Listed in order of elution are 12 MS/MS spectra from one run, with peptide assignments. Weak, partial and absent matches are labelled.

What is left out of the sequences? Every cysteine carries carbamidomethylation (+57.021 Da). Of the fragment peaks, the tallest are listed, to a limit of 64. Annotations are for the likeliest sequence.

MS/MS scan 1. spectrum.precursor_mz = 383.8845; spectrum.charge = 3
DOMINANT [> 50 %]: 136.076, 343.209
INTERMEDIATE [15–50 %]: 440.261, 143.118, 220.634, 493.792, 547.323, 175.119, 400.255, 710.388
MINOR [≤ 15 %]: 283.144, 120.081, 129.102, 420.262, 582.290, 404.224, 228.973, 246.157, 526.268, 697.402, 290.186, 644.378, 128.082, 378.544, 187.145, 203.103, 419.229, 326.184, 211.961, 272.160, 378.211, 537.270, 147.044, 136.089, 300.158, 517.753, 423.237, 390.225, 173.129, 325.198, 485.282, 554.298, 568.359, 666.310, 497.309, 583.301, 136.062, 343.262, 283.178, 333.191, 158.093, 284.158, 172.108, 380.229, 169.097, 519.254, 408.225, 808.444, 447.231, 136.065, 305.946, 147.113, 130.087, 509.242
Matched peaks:
ion	m/z
y1+ +R	175.119
y2+ +A	246.157
y3+ +P	343.209
y3++	172.108
y4+ +P	440.261
y4++	220.634
y5+ +K	568.359
y6+ +E	697.402
y7++ +K[Methyl]	420.262
y8++ +F	493.792
b4+	582.290
b5+ +K	710.388
b6++ +P	404.224
y1-NH3+	158.093
y3-H2O+	325.198
y3-NH3+	326.184
y4-NH3+	423.237
y8-NH3++	485.282
a2+	283.144
a4+	554.298
precursor-NH3+++	378.211
PA internal	169.097
K[Methyl]E internal	272.160
FK[Methyl] internal	290.186
K[Methyl]EK internal	400.255
FK[Methyl]E internal	419.229
K[Methyl]EKP internal	497.309
FK[Methyl]EK internal	547.323
imm F	120.081
imm Y	136.076
precursor-NH3+++ M+1	378.544
Matches:
- YFK[Methyl]EKPPAR | 0.90
Mods: methylation on K3 | Precursor mass error: -2.2 ppm | Residues whose order the peaks leave open: none

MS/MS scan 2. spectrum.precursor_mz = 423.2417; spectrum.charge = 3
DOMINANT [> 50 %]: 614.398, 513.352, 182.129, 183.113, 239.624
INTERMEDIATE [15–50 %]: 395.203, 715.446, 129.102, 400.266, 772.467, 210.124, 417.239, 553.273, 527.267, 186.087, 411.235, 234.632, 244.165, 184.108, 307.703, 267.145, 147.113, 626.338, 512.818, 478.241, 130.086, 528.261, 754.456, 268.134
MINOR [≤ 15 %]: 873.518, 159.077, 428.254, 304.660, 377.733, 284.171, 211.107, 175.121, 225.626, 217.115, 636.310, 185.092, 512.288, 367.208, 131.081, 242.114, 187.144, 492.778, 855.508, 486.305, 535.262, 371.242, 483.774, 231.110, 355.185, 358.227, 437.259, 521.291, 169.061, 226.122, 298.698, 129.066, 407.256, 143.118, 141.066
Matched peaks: no ion series assigned
Matches: no peptide assigned

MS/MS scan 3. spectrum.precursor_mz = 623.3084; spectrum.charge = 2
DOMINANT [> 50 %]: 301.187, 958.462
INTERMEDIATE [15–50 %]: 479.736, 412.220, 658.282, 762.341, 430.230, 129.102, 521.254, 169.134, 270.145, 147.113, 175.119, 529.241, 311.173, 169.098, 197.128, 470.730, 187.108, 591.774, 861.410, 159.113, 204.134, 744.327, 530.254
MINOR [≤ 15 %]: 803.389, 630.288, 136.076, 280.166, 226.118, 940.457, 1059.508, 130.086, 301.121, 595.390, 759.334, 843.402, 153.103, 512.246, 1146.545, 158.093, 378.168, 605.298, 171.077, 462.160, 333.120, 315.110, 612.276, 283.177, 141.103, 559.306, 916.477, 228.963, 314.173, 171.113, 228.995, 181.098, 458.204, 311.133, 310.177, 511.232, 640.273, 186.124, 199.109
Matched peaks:
ion	m/z
y1+ +K	147.113
y2+ +G	204.134
y3+ +P	301.187
y4+ +E	430.230
y6+ +NW[Dioxidation]	762.341
y7+ +V	861.410
y8+ +P	958.462
y8++	479.736
y9+ +T	1059.508
y9++	530.254
y10+ +S	1146.545
b2+ +VS	187.108
y1-H2O+	129.102
y1-NH3+	130.086
y2-H2O+	186.124
y3-H2O+	283.177
y4-H2O+	412.220
y5-H2O+	630.288
y6-H2O+	744.327
y7-H2O+	843.402
y8-H2O+	940.457
y8-H2O++	470.730
y9-H2O++	521.254
b2-H2O+	169.098
b3-H2O+	270.145
a2+	159.113
PV-CO internal	169.134
TP-CO internal	171.113
TP-H2O internal	181.098
PV internal	197.128
TP internal	199.109
PVN internal	311.173
NW[Dioxidation] internal	333.120
NW[Dioxidation]E internal	462.160
PVNW[Dioxidation] internal	529.241
PVNW[Dioxidation]E internal	658.282
Matches:
- VSTPVNW[Dioxidation]EPGK | 0.90
Mods: dioxidation on W7 | Precursor mass error: -1.2 ppm | Residues whose order the peaks leave open: N6-W7

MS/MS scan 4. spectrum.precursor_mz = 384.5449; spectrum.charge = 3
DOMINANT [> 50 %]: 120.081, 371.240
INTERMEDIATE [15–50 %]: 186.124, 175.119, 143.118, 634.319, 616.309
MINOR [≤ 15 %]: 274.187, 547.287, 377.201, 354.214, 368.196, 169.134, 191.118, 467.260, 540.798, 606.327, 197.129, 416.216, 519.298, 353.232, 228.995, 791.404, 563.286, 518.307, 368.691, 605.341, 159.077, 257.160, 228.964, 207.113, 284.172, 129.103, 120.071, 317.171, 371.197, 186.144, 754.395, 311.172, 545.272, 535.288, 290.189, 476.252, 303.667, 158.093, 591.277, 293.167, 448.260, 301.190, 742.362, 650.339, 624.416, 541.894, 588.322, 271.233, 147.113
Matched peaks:
ion	m/z
y1+ +R	175.119
y2+ +V	274.187
y3+ +P	371.240
y3++	186.124
y4+ +F	518.307
y5+ +S	605.341
y7+ +GE	791.404
y8++ +K[Methyl]	467.260
y9++ +F	540.798
b5+	547.287
b6+ +S	634.319
y1-NH3+	158.093
y2-NH3+	257.160
y3-H2O+	353.232
y3-NH3+	354.214
b6-H2O+	616.309
a2+	191.118
a6+	606.327
PV-CO internal	169.134
PV internal	197.129
FK[Methyl] internal	290.189
K[Methyl]GES internal	416.216
FK[Methyl]GE internal	476.252
imm F	120.081
Matches:
- AFK[Methyl]GESFPVR | 0.85
Mods: methylation on K3 | Precursor mass error: -0.5 ppm | Residues whose order the peaks leave open: G4-E5

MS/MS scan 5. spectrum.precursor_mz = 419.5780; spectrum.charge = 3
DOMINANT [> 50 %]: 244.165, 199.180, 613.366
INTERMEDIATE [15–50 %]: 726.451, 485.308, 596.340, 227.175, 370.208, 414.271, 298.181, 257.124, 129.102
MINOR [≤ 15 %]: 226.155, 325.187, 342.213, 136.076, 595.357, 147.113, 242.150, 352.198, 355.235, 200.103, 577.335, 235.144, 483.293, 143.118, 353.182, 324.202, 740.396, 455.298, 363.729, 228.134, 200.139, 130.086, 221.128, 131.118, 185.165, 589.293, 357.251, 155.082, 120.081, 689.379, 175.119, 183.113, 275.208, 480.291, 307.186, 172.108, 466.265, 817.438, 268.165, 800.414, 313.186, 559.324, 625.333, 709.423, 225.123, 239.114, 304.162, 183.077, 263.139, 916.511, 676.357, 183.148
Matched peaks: no ion series assigned
Matches: no reliable match

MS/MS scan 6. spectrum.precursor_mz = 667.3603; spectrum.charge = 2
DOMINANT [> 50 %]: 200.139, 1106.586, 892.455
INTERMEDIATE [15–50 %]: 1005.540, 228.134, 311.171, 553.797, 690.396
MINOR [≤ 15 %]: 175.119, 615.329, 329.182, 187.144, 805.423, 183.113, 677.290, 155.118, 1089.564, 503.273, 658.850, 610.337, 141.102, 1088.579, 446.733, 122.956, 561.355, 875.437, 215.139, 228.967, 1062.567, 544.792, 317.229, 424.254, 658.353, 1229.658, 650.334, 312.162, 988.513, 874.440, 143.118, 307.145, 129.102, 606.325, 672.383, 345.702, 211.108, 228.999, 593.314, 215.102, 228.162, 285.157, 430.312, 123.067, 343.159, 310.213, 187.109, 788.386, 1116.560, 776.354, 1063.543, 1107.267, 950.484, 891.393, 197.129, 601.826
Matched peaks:
ion	m/z
y1+ +R	175.119
y2+ +K[Methyl]	317.229
y3+ +I	430.312
y4+ +M	561.355
y5+ +E	690.396
y5++	345.702
y6+ +D	805.423
y7+ +S	892.455
y7++	446.733
y8+ +I	1005.540
y8++	503.273
y9+ +T	1106.586
y9++	553.797
y10++ +I	610.337
b2+ +NI	228.134
b3+ +T	329.182
y5-H2O+	672.383
y7-H2O+	874.440
y7-NH3+	875.437
y8-NH3+	988.513
y9-H2O+	1088.579
y9-NH3+	1089.564
y9-H2O++	544.792
y10-NH3++	601.826
b2-NH3+	211.108
b3-H2O+	311.171
b4-H2O+	424.254
a2+	200.139
precursor-H2O++	658.353
precursor-NH3++	658.850
IT-CO internal	187.144
IT-H2O internal	197.129
IT internal	215.139
Matches:
- NITISDEMIK[Methyl]R | 0.90
Mods: methylation on K10 | Precursor mass error: -0.8 ppm | Residues whose order the peaks leave open: none

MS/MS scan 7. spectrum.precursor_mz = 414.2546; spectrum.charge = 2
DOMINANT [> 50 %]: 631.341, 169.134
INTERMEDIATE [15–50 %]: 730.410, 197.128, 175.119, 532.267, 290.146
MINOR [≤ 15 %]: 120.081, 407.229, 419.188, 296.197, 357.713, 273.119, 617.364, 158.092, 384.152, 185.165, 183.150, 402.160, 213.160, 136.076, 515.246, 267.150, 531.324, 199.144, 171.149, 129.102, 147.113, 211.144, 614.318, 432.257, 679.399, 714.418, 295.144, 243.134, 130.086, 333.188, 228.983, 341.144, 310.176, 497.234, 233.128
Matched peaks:
ion	m/z
y1+ +K	147.113
y2+ +Y	310.176
y3+ +P	407.229
y5+ +PL	617.364
y6+ +P	714.418
y6++	357.713
b2+ +LP	211.144
y1-H2O+	129.102
y1-NH3+	130.086
a2+	183.150
imm Y	136.076
Matches:
- LPPLPYK | 0.75

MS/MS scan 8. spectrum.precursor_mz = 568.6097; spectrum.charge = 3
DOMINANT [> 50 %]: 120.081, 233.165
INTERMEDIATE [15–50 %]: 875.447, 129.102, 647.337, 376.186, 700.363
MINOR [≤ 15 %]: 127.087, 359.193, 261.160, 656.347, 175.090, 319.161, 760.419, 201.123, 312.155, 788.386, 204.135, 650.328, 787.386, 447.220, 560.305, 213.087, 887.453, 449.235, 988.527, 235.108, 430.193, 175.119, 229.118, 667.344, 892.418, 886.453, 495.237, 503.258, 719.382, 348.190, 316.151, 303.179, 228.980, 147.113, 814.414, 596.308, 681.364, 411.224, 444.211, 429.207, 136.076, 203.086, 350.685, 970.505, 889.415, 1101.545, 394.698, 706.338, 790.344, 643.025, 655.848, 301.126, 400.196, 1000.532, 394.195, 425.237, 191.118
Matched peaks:
ion	m/z
y1+ +K	147.113
y2+ +G	204.135
y4+ +GS	348.190
y5+ +T	449.235
y6+ +F	596.308
y7+ +A	667.344
y8+ +F	814.414
y10+ +GV	970.505
y11+ +M	1101.545
b2+ +AM	203.086
b7+	790.344
b8+ +V	889.415
y1-H2O+	129.102
a2+	175.090
imm F	120.081
imm Y	136.076
Matches:
- AMVYHMGVFAFTGSGK selected as M+1 | 0.99
Mods: none | Residues whose order the peaks leave open: A1-M2, V3-H5, G13-S14

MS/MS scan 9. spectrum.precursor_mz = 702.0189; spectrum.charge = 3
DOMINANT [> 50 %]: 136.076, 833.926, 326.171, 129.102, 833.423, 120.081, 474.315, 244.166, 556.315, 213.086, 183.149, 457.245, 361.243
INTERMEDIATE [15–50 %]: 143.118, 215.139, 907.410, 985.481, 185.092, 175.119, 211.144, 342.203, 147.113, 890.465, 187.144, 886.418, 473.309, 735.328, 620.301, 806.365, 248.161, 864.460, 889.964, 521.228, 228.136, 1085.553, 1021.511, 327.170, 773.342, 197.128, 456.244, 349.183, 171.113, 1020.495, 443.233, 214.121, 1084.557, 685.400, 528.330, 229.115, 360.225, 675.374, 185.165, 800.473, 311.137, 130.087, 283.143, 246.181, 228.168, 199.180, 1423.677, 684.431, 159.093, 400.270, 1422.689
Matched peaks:
ion	m/z
y1+ +R	175.119
y3+ +SS	349.183
y5+ +GD	521.228
y6+ +V	620.301
y7+ +D	735.328
y8+ +A	806.365
y9+ +T	907.410
y10+ +I	1020.495
b2+ +LG	171.113
b8+	886.418
b9+ +V	985.481
b10+ +V	1084.557
a2+	143.118
b10+ M+1	1085.553
Matches:
- LGEKDN[Deamidated]DIVVITADVGDSSR | 0.90
Mods: deamidation on N6 | Precursor mass error: +0.8 ppm | Residues whose order the peaks leave open: L1-G2, E3-I8, G16-D17

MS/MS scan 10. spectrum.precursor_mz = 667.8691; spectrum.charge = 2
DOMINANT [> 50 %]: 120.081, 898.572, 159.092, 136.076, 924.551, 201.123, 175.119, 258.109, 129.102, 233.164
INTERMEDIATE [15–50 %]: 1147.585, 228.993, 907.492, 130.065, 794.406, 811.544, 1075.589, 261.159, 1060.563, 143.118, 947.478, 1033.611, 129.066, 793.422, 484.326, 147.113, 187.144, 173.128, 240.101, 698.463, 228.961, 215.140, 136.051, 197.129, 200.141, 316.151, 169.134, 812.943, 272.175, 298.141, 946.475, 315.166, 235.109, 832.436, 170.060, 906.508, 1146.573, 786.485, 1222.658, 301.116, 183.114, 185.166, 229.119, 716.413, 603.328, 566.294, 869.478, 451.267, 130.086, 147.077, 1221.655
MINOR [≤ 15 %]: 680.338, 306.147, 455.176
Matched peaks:
ion	m/z
y1+ +R	175.119
y3+ +YL	451.267
y4+ +D	566.294
y5+ +N	680.338
y6+ +I	793.422
y7+ +I	906.508
y10+ +SN[Deamidated]L	1221.655
b2+ +LS	201.123
b3+ +N[Deamidated]	316.151
b2-H2O+	183.114
b3-H2O+	298.141
a2+	173.128
imm Y	136.076
y10+ M+1	1222.658
Matches:
- LSN[Deamidated]LIINDYLR | 0.80
- LSNLIIN[Deamidated]DYLR | 0.10

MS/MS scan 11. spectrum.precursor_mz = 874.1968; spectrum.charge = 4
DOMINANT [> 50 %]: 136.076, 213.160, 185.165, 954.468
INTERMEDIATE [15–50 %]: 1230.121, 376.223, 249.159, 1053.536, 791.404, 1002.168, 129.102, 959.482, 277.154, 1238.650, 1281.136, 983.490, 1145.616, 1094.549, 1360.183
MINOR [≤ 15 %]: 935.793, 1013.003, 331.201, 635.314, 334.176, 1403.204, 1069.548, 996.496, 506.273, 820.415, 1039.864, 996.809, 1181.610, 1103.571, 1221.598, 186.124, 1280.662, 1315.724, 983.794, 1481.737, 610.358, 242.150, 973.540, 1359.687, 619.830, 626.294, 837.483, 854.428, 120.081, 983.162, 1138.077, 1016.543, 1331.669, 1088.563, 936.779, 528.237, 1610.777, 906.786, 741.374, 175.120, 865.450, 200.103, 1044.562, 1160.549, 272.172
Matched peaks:
ion	m/z
y1+ +R	175.120
y2+ +P	272.172
y4+ +FS	506.273
y5+ +E	635.314
y7+ +GV	791.404
y8+ +Y	954.468
y9+ +V	1053.536
y11+ +GK	1238.650
y11++	619.830
y23++	1281.136
y23+++	854.428
y24++ +T	1331.669
y28+++	983.490
y31+++ +YLG	1094.549
b2+ +VL	213.160
b3+ +Y	376.223
y22-H2O++	1221.598
b11-H2O+	1016.543
a2+	185.165
GK internal	186.124
GAA internal	200.103
LGA internal	242.150
LY-CO internal	249.159
LY internal	277.154
YLG internal	334.176
imm F	120.081
imm Y	136.076
Matches:
- VLYLGAASGTTPSHISDIVES[Formyl]EGKVYGVEFSPR | 0.10
- VLYLGAASGTTPSHIS[Formyl]DIVESEGKVYGVEFSPR | 0.10
- VLYLGAASGTTPS[Formyl]HISDIVESEGKVYGVEFSPR | 0.10

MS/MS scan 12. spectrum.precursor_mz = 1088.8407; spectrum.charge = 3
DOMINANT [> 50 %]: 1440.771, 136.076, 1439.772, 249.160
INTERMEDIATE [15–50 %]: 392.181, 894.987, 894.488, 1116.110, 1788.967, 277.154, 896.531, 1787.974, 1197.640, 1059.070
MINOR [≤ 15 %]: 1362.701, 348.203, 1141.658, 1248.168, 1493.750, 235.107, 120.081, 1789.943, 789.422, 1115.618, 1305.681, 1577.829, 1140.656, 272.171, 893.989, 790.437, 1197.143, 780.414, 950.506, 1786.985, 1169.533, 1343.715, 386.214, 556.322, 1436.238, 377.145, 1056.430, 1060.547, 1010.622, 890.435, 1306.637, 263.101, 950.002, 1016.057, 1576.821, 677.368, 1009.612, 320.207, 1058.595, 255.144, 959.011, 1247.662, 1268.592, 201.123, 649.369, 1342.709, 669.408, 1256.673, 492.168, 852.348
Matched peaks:
ion	m/z
y7+	890.435
b10+	1056.430
b11+ +L	1169.533
b12+ +V	1268.592
Matches:
- DGSSHQVMDVLVGDETGSILM[Oxidation]SVWDSNIQK selected as M+1 | 0.35
- DGSSHQVMDVLVGDETGSILM[Oxidation]SVWDSN[Deamidated]IQK | 0.05

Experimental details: Experimental condition: organism: Metallosphaera javensis; material: whole cells; treatment: none (host monoculture). For digestion, trypsin was used. The measurements used Orbitrap Exploris 480 as the mass spectrometer and HCD for fragmentation.